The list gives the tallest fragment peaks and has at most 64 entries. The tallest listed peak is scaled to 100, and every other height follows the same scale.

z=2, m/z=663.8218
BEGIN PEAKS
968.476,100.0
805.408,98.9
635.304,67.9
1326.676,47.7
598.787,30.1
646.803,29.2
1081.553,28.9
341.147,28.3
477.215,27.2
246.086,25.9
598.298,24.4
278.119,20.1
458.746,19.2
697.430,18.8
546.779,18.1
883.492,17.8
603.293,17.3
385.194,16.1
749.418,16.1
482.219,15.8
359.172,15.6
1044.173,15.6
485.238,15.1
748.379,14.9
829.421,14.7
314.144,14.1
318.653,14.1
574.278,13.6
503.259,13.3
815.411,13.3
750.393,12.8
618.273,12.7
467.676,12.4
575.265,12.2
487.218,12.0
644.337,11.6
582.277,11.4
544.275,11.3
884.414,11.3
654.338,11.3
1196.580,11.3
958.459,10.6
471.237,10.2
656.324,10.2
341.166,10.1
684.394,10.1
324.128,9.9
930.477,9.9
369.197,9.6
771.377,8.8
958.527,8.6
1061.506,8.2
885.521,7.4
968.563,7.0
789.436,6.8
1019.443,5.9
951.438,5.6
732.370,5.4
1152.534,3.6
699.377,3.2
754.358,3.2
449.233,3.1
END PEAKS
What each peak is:
| m/z | ion |
|---|---|
| 246.086 | b2 |
| 324.128 | int HEG |
| 341.166 | b3-H2O |
| 359.172 | b3 |
| 369.197 | y3 |
| 471.237 | int YGLH |
| 598.298 | y10 2+ |
| 618.273 | y5-NH3 |
| 635.304 | y5 |
| 748.379 | y6 |
| 805.408 | y7 |
| 951.438 | y8-NH3 |
| 958.459 | b8 |
| 968.476 | y8 |
| 1081.553 | y9 |
| 1152.534 | b10 |
Interpretation: MNLYGLHEGHR [99%]
Calculated monoisotopic mass: 1325.6299 Da; Error: -0.6 ppm; Cleavages seen: 8 of 10; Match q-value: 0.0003; Neutral mass: 1325.629 Da; Residues the ladder does not order: H7-E8, G9-H10

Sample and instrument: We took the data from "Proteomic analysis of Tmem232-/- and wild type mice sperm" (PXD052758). The sample under study is from Mus musculus. Recorded for this sample: material: sperm from caudal epididymis; time: 8 weeks old; multiplexed genotypes: Tmem232 knockout and wild type. Digestion of the proteins employed trypsin. The instrument was timsTOF Pro. Multiply charged fragments may be listed at their singly charged m/z, since the data were charge-deconvoluted.